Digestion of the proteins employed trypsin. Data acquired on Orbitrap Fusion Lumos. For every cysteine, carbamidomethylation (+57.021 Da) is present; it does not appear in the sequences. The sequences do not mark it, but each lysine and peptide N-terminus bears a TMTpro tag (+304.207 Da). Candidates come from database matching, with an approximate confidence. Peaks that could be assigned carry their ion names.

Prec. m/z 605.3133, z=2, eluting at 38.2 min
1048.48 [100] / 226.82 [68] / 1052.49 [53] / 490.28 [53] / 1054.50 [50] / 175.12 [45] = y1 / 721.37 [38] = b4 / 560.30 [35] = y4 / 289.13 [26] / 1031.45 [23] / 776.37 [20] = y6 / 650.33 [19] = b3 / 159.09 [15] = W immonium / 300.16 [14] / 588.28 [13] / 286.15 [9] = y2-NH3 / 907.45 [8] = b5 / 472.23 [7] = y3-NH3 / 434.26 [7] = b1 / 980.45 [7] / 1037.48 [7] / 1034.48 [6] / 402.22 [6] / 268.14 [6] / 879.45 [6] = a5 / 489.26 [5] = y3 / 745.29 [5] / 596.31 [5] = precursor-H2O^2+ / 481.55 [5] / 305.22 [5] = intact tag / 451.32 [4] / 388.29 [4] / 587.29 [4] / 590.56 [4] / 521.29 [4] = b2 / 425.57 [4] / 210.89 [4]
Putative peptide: ESEAWQR
Reliability: very strong, 99%
Mods: only the fixed ones
Explained intensity: 33%
Cleavages seen: 6 of 6